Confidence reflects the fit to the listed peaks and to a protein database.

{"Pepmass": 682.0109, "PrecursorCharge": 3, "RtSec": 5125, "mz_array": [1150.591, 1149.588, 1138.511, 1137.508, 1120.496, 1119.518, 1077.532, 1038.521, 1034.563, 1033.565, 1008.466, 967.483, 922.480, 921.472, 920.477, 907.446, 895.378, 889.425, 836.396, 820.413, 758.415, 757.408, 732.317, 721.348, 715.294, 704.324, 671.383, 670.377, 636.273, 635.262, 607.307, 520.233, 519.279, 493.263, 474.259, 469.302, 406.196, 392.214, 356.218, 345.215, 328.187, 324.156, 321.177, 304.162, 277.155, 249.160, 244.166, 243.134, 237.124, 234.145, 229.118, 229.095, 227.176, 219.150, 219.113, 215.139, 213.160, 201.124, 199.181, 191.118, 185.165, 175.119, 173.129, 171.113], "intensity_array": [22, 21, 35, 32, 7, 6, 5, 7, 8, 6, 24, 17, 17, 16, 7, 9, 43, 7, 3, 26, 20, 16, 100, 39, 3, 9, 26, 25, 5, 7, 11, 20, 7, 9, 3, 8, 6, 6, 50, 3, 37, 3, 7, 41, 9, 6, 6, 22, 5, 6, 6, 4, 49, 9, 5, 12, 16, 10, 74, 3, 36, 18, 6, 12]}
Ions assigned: 234.145 is y2 | 321.177 is y3 | 392.214 is y4 | 493.263 is y5 | 607.307 is y6 | 721.348 is y7 | 967.483 is y9 | 1038.521 is y10 | 171.113 is b2 | 820.413 is b8 | 907.446 is b9 | 1077.532 is b11 | 704.324 is y7-NH3 | 889.425 is b9-H2O
Peptide call: AVSIM[Oxidation]KACSVAFVNNTASSK
P(correct): 0.99
Elemental formula: C86H146N24O29S2
Mass error: -1.0 ppm
Matched intensity: 15%
Bonds covered: 11 of 19
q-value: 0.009
Observed mass: 2043.011 Da
Stretches of unproven order: A1-V2, S3-C8, F12-V13, S19-K20

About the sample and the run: Proteins were digested with trypsin. The measurements were made on Q Exactive.